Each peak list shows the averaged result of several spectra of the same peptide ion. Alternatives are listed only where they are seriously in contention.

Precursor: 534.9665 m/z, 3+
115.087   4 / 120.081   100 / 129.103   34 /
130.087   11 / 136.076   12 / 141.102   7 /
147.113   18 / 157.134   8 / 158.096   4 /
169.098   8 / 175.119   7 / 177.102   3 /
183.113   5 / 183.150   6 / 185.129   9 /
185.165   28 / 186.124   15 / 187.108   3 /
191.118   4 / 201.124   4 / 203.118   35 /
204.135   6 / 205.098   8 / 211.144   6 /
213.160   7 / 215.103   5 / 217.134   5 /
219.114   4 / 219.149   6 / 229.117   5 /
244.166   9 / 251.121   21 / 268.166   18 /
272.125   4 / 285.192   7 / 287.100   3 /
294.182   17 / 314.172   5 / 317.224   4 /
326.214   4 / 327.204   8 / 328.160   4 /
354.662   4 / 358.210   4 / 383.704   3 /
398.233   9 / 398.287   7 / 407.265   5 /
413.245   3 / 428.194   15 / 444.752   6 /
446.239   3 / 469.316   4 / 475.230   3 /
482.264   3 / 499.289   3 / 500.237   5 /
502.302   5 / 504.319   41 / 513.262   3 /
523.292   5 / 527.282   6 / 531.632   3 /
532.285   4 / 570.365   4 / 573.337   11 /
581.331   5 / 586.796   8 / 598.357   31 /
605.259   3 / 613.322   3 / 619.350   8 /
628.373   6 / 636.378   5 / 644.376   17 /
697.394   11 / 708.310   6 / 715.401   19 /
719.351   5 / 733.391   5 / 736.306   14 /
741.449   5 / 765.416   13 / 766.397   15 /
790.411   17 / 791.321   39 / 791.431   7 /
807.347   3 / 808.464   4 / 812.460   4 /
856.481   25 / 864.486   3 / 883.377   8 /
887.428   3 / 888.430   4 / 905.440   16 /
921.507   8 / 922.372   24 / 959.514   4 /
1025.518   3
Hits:
#1 KLLTGDSPFAANALGK: 0.60
#2 KVLTGD[+14.0157]SPFAANALGK: 0.30
Annotated peaks under the best match:
Imm-F: 120.081
y1-H2O: 129.103
y1-NH3: 130.087
y1: 147.113
y4-NH3++: 186.124
y2-NH3: 187.108
y2: 204.135
y7-NH3++: 314.172
y3: 317.224
int AANA: 328.160
b7++: 358.210
y9++: 444.752
y5: 502.302
y6: 573.337
b6: 628.373
y7: 644.376
b7-H2O: 697.394
b7: 715.401
y8: 791.431
b8: 812.460
b9: 959.514

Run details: Species: Escherichia coli. Fragmentation | HCD.